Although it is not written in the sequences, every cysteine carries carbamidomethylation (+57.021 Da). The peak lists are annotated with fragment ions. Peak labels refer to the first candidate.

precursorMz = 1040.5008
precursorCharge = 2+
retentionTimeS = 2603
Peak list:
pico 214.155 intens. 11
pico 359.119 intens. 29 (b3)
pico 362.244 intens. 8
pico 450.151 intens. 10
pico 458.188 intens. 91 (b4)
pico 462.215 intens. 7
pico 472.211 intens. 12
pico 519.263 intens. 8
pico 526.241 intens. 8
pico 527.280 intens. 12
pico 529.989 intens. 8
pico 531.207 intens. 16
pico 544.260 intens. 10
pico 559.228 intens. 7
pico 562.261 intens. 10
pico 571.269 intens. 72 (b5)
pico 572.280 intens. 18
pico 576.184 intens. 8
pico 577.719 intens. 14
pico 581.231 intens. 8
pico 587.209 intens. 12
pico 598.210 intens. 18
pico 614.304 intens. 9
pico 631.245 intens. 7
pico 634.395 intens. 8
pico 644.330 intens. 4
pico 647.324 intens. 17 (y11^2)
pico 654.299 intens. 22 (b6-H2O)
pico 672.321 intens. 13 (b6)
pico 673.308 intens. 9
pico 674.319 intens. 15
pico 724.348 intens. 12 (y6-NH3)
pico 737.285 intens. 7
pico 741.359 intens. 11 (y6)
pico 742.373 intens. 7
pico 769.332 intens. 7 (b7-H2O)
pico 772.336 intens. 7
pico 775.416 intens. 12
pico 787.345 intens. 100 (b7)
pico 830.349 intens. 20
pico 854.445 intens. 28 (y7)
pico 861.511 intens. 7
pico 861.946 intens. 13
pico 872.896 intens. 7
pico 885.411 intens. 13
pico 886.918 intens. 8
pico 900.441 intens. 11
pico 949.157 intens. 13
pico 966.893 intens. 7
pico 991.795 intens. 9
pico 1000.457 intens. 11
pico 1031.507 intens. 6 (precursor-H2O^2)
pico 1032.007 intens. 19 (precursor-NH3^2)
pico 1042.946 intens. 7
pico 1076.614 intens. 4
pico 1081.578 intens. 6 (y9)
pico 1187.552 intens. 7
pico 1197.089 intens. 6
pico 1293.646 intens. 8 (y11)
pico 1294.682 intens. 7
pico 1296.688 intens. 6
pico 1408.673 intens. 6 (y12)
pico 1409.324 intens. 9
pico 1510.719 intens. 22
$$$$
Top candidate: NEDVITDPDINLQSFFGR
Reliability: good, 90%
Modified residues: none | Molecular formula: C91H138N24O32 | Mass error: -1.9 ppm | Cleavages seen: 8 of 17 | Residues the ladder does not order: N1-D3, P8-D9, I10-N11, Q13-R18

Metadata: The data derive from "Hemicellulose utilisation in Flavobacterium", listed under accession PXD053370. Sampled organism(s): Flavobacterium sp. F52. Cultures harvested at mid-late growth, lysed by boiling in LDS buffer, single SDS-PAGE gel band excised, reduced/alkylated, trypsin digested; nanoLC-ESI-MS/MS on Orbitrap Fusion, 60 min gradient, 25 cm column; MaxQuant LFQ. The sample: strain: DSM2064 (UW101); material: whole cells; medium: minimal A medium with xyloglucan. The protease used was trypsin. The measurements were made on Orbitrap Fusion.